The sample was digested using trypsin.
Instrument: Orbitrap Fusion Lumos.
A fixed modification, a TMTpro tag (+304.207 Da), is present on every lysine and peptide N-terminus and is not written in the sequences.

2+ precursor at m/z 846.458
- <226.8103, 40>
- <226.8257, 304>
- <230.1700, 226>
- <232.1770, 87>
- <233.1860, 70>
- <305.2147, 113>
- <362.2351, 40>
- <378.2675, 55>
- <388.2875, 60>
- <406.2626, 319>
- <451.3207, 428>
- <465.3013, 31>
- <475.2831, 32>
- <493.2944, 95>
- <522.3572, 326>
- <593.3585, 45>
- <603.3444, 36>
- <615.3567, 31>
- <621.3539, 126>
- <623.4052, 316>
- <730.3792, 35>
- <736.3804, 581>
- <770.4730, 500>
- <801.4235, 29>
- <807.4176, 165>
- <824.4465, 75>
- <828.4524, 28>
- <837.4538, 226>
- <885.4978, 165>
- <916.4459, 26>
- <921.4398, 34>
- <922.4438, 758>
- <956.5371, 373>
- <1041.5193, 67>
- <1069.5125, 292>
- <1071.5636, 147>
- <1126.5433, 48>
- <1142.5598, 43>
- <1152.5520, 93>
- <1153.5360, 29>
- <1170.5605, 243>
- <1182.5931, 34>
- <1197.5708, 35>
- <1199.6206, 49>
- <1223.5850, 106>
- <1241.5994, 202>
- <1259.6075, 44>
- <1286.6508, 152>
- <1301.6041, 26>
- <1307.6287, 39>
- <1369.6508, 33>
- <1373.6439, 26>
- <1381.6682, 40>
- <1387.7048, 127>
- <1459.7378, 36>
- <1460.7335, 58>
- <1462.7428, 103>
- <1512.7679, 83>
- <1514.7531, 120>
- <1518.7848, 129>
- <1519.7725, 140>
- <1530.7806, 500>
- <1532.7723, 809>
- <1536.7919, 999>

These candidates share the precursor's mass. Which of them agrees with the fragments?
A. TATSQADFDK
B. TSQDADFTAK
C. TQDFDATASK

B = TSQDADFTAK. Totals of matched b and y ions: 5 for A, 18 for B and 4 for C.

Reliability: 99%
Fragment annotation:
whole tag: 305.2147
a1: 378.2675
b1: 406.2626
y1: 451.3207
a2: 465.3013
b2-H2O: 475.2831
b2: 493.2944
y2: 522.3572
a3: 593.3585
b3-H2O: 603.3444
b3: 621.3539
y3: 623.4052
b4: 736.3804
y4: 770.4730
b5: 807.4176
precursor-H2O++: 837.4538
y5: 885.4978
b6: 922.4438
y6: 956.5371
a7: 1041.5193
b7: 1069.5125
y7: 1071.5636
a8: 1142.5598
b8-H2O: 1152.5520
b8-NH3: 1153.5360
b8: 1170.5605
y8-NH3: 1182.5931
y8: 1199.6206
b9-H2O: 1223.5850
b9: 1241.5994
y9: 1286.6508